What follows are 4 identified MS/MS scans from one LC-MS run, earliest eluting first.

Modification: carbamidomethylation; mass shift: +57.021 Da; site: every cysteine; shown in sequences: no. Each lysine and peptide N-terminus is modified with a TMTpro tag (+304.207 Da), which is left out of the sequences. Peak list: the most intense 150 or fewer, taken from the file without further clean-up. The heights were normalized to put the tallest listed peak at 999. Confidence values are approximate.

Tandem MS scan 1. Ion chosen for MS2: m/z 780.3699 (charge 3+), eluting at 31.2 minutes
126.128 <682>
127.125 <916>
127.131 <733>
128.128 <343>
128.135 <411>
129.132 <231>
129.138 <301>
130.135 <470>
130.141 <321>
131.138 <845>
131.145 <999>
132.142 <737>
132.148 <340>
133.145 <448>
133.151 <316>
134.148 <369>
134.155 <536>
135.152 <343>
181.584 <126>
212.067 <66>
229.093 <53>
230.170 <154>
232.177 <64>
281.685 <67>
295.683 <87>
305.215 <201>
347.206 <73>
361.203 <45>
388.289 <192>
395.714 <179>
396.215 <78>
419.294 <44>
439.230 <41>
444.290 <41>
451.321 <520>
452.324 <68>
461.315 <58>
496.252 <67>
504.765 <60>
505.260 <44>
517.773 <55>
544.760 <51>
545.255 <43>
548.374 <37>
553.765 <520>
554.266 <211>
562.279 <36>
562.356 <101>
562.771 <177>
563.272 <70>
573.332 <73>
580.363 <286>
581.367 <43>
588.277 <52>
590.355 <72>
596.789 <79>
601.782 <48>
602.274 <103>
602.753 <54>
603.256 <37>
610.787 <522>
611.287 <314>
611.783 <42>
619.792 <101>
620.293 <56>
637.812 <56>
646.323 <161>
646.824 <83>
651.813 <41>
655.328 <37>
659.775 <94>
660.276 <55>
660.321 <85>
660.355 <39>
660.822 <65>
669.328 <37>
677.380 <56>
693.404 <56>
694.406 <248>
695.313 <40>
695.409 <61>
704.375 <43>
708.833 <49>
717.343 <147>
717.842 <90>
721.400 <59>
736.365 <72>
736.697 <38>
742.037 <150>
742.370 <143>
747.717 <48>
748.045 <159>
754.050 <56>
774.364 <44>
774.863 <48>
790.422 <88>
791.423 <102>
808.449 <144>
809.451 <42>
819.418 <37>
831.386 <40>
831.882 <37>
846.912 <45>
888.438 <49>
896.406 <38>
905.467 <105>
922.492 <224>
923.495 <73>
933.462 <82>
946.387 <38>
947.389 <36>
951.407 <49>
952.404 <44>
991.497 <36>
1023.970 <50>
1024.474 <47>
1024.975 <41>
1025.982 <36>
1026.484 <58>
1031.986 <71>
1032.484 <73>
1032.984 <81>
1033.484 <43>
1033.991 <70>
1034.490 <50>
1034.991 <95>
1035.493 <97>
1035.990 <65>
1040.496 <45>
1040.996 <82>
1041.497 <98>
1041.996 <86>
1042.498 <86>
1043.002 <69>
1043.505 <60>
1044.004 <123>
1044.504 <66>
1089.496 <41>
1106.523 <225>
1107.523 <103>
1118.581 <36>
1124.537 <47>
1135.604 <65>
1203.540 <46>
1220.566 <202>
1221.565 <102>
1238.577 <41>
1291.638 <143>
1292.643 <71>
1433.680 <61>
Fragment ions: tag reporter = 131.15 | tag reporter = 127.13 | tag reporter = 131.14 | tag reporter = 132.14 | tag reporter = 127.13 | tag reporter = 126.13 | tag reporter = 134.16 | b(8)-98^2 = 610.79 | y(1) = 451.32 | b(7)-98^2 = 553.77 | tag reporter = 130.14 | tag reporter = 133.15 | tag reporter = 128.14 | tag reporter = 134.15 | tag reporter = 128.13 | tag reporter = 135.15 | tag reporter = 132.15 | tag reporter = 130.14 | tag reporter = 133.15 | b(8)-98^2+i = 611.29 | tag reporter = 129.14 | y(2) = 580.36 | y(3) = 694.41 | tag reporter = 129.13 | b(7)-98 = 1106.52 | y(5) = 922.49 | b(7)-98^2+i = 554.27 | b(8)-98 = 1220.57 | whole tag = 305.22 | b(4)-98^2 = 395.71 | b(10)-98^2 = 717.34 | y(4) = 808.45 | y(5)-17 = 905.47 | b(7)-98+i = 1107.52 | b(8)-98+i = 1221.57 | y(4)-17 = 791.42 | y(2)-18 = 562.36 | b(8)^2 = 659.78 | b(10)-98^2+i = 717.84 | b(4)-98 = 790.42 | b(2)^2 = 295.68 | b(9)-98^2 = 660.32 | b(4)-98^2+i = 396.22 | y(5)+i = 923.50 | b(2)-17 = 573.33 | b(2) = 590.36 | y(1)+i = 452.32 | b(6)-98^2 = 496.25 | y(7) = 1135.60 | b(9)-98^2+i = 660.82 | b(10)-98 = 1433.68 | y(3)+i = 695.41 | b(3) = 721.40 | b(1) = 461.32 | a(3) = 693.40 | y(3)-17 = 677.38 | b(8)^2+i = 660.28 | b(7)^2 = 602.75 | NN internal = 229.09 | p-98^3 = 747.72 | b(3)^2 = 361.20 | p-18^3 = 774.36 | b(3)-17 = 704.38 | y(2)+i = 581.37 | b(8)-98^2+2i = 611.78 | y(4)+i = 809.45 | b(5)-98^2 = 439.23 | b(12)-98^2 = 831.39 | b(12)-98^2+i = 831.88 | b(7)^2+i = 603.26 | y(7)-17 = 1118.58 | b(6)-98 = 991.50
What it could be:
* REMS[Phospho]SNDNVNNNEK (0.99)

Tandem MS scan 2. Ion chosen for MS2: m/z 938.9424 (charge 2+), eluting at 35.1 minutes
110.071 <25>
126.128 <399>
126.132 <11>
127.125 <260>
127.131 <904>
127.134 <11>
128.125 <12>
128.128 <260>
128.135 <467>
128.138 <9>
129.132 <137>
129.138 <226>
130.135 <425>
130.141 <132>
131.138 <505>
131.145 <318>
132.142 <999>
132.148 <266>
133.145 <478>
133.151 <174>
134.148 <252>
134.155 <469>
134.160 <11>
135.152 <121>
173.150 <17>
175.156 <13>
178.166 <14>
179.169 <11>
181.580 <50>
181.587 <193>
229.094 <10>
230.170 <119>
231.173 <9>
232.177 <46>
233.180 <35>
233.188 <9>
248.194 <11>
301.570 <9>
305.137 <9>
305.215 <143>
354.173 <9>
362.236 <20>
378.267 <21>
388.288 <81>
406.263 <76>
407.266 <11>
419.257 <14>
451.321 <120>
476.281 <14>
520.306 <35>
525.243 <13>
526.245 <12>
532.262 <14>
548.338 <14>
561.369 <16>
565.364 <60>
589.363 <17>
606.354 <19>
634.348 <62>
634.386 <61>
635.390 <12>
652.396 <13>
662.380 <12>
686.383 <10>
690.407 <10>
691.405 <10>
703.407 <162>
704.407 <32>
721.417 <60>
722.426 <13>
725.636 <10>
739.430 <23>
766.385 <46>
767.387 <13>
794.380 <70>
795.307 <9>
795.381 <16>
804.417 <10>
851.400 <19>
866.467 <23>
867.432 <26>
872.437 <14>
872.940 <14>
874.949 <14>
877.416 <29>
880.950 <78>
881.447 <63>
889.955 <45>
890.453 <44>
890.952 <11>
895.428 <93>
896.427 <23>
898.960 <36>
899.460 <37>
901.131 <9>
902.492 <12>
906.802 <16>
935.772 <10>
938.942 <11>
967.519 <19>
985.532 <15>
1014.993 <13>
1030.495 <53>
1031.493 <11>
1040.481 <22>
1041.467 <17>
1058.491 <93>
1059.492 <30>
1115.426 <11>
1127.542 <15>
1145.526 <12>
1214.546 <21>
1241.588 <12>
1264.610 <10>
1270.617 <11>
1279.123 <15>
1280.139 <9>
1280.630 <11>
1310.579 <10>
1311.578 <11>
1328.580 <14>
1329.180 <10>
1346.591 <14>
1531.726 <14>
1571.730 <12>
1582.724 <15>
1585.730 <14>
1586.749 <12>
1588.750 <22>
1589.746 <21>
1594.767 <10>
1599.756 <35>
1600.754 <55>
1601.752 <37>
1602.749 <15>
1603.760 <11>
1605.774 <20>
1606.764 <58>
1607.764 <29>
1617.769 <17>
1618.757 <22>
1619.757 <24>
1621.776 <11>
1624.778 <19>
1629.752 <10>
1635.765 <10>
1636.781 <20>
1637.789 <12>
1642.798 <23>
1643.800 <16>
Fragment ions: tag reporter = 132.14 | tag reporter = 127.13 | tag reporter = 131.14 | tag reporter = 133.15 | tag reporter = 134.16 | tag reporter = 128.14 | tag reporter = 130.14 | tag reporter = 126.13 | tag reporter = 131.15 | tag reporter = 132.15 | tag reporter = 128.13 | tag reporter = 127.13 | tag reporter = 134.15 | tag reporter = 129.14 | tag reporter = 133.15 | whole tag = 305.22 | tag reporter = 129.13 | tag reporter = 130.14 | tag reporter = 135.15 | y(1) = 451.32 | b(6) = 1058.49 | b(5) = 895.43 | b(1) = 406.26 | b(4) = 794.38 | b(3) = 634.35 | y(3)-98 = 634.39 | y(2) = 565.36 | y(4)-98 = 721.42 | a(6) = 1030.50 | a(4) = 766.39 | p-98^2 = 889.96 | p-98^2+i = 890.45 | b(2) = 520.31 | b(6)+i = 1059.49 | b(5)-18 = 877.42 | a(5) = 867.43 | b(5)+i = 896.43 | b(6)-18 = 1040.48 | a(1) = 378.27 | b(8)-98 = 1214.55 | a(3) = 606.35 | b(6)-17 = 1041.47 | b(4)+i = 795.38 | y(6)-98 = 985.53 | y(2)-17 = 548.34 | b(9)-98 = 1328.58 | a(4)+i = 767.39 | y(4)-98+i = 722.43 | y(3)-98+i = 635.39 | b(7) = 1145.53 | tag reporter = 128.13 | p-98^2+2i = 890.95 | tag reporter = 126.13 | p^2 = 938.94 | tag reporter = 127.13 | tag reporter = 134.16 | b(1)+i = 407.27 | a(6)+i = 1031.49 | tag reporter = 128.14
What it could be:
* TNNCTYSS[Phospho]NK (0.90)

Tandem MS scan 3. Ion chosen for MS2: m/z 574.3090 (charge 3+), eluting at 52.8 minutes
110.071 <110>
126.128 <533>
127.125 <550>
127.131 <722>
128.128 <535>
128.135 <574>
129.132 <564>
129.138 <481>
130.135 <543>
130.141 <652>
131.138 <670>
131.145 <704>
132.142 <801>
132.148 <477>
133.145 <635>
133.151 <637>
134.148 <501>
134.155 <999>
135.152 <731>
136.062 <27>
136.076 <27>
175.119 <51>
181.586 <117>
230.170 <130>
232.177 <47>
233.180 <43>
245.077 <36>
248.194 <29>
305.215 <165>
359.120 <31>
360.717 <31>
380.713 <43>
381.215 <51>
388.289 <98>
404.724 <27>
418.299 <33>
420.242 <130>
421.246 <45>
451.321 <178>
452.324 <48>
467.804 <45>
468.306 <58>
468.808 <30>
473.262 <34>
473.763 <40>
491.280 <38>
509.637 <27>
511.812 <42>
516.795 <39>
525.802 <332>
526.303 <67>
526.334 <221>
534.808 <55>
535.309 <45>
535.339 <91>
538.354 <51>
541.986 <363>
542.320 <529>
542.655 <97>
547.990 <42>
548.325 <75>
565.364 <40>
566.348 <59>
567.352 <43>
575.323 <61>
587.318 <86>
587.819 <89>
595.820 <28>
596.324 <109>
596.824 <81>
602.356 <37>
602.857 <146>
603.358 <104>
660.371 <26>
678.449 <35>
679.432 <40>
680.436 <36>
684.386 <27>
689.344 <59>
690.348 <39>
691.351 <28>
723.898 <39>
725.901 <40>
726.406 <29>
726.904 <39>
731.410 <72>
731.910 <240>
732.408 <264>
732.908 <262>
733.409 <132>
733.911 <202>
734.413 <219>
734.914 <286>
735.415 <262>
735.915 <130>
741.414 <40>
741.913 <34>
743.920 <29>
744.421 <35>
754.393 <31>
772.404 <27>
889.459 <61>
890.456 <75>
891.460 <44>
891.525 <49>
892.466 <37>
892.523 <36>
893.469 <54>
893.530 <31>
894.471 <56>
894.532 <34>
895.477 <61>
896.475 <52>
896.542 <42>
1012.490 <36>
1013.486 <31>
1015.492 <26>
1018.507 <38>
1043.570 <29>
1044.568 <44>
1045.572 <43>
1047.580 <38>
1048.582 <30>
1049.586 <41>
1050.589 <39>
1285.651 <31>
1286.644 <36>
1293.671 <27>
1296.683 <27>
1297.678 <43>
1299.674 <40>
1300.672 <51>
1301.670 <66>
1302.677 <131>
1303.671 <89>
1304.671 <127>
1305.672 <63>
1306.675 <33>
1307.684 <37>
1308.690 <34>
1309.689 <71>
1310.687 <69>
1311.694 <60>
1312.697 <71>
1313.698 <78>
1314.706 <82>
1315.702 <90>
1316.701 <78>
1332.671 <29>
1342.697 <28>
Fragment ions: tag reporter = 134.16 | tag reporter = 132.14 | tag reporter = 135.15 | tag reporter = 127.13 | tag reporter = 131.15 | tag reporter = 131.14 | tag reporter = 130.14 | tag reporter = 133.15 | tag reporter = 133.15 | tag reporter = 128.14 | tag reporter = 129.13 | tag reporter = 127.13 | tag reporter = 130.14 | tag reporter = 128.13 | tag reporter = 126.13 | tag reporter = 134.15 | tag reporter = 129.14 | tag reporter = 132.15 | y(1) = 451.32 | whole tag = 305.22 | b(1) = 420.24 | y(8) = 1301.67 | y(2) = 566.35 | b(4)-98 = 689.34 | y(1)+i = 452.32 | y(5)^2 = 467.80 | b(1)+i = 421.25 | y(2)+i = 567.35 | y(3) = 679.43 | b(4)-98+i = 690.35 | b(2) = 491.28 | y(8)-98^2 = 602.36 | y(3)+i = 680.44 | b(4)-98+2i = 691.35
What it could be:
* DAES[Phospho]VRIDK (0.90)

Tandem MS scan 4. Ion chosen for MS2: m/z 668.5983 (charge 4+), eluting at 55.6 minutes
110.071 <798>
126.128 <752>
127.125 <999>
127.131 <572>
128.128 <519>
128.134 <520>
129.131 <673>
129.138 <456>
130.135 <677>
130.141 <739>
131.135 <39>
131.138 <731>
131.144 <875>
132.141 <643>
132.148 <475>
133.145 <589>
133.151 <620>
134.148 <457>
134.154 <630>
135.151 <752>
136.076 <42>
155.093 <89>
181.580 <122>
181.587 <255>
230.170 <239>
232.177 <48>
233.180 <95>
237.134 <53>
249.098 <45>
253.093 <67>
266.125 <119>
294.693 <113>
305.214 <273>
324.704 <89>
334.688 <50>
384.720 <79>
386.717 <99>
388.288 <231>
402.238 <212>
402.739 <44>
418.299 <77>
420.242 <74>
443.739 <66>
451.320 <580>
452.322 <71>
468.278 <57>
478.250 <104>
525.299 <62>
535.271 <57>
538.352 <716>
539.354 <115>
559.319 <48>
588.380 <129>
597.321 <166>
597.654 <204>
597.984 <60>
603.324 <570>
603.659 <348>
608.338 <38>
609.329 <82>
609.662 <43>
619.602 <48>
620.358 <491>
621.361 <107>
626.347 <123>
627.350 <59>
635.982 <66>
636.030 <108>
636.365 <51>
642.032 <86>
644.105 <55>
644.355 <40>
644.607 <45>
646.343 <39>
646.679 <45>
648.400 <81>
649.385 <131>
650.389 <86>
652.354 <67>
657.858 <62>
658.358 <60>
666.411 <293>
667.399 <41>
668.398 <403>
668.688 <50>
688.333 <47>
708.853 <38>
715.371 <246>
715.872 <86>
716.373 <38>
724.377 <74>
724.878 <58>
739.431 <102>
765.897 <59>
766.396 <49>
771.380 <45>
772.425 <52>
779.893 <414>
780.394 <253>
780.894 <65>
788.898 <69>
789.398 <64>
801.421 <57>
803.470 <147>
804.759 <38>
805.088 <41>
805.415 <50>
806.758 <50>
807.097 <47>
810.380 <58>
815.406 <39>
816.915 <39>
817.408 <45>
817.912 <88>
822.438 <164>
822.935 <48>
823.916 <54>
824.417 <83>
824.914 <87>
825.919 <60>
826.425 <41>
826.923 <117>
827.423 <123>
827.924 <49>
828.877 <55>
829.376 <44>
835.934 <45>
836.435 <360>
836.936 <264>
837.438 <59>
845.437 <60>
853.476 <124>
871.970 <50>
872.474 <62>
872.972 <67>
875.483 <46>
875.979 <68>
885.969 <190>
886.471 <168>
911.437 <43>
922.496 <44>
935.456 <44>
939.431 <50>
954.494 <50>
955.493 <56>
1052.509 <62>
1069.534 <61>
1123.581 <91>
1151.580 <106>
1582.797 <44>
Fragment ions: tag reporter = 127.13 | tag reporter = 131.14 | immonium H = 110.07 | tag reporter = 126.13 | tag reporter = 135.15 | tag reporter = 130.14 | tag reporter = 131.14 | y(2) = 538.35 | tag reporter = 130.14 | tag reporter = 129.13 | tag reporter = 132.14 | tag reporter = 134.15 | tag reporter = 133.15 | tag reporter = 133.15 | y(1) = 451.32 | tag reporter = 127.13 | tag reporter = 128.13 | tag reporter = 128.13 | b(3) = 620.36 | tag reporter = 132.15 | tag reporter = 134.15 | tag reporter = 129.14 | b(11)-98^2 = 779.89 | b(12)-98^2 = 836.44 | y(3) = 666.41 | whole tag = 305.21 | b(12)-98^2+i = 836.94 | b(11)-98^2+i = 780.39 | b(10)-98^2 = 715.37 | y(4)^2 = 402.24 | b(13)-98^2 = 885.97 | b(13)-98^2+i = 886.47 | y(4) = 803.47 | y(3)-17 = 649.39 | HQ internal = 266.13 | y(2)+i = 539.35 | b(3)+i = 621.36 | y(3)-18^2 = 324.70 | b(10)-98^2+i = 715.87 | y(3)-17+i = 650.39 | y(3)-18 = 648.40 | b(1) = 418.30 | y(1)+i = 452.32 | b(11)-98^2+2i = 780.89 | b(9)-98^2 = 657.86 | b(9)-98^2+i = 658.36 | b(12)-98^2+2i = 837.44 | b(11)^2 = 828.88 | p-98^4 = 644.11 | VH internal = 237.13 | b(14)-98^2 = 954.49 | b(7)^2 = 559.32 | p-98^4+2i = 644.61 | b(11)^2+i = 829.38 | y(4)^2+i = 402.74 | p-98^4+i = 644.36 | tag reporter = 131.14 | b(10)-98^2+2i = 716.37
What it could be:
* LSDVRQNQS[Phospho]DELVHQSK (0.95)
* LS[Phospho]DVRQNQSDELVHQSK (0.05)
Localization is not certain.

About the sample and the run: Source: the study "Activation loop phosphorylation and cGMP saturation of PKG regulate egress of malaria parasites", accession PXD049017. The sample material stems from Plasmodium falciparum 3D7. The study examines how stimulation loop phosphorylation (T695) and cGMP binding regulate the Plasmodium falciparum cGMP-dependent protein kinase PKG during egress. Schizonts from a PKG-GFP control line and rapamycin-treated T695A and T695E mutant lines were synchronised with compound 2, released for 15 minutes, and profiled by TMTpro 18-plex phosphoproteomics. All conditions are mixed in each run. Saponin-lysed schizonts, urea extraction, LysC/trypsin digestion, TMTpro 18-plex labelling, SMOAC (TiO2 and Fe-NTA) phosphopeptide enrichment, high-pH reversed-phase fractionation; nanoLC on 50 cm EASY-Spray column, Orbitrap DDA with HCD MS2 and SPS MS3. The sample: strain: 3D7; material: schizonts; treatment: compound 2 for 2 h then washout for 15 min; extract: phosphopeptides (SMOAC TiO2 and Fe-NTA), high pH reversed-phase fraction; tmt mix: PKG-GFP control, pkg T695A and pkg T695E lines (rapamycin treated), 3 biological x 2 technical replicates; fraction: 4. Enzyme used for proteolysis: trypsin. MS/MS on Orbitrap Eclipse, fragmentation by HCD.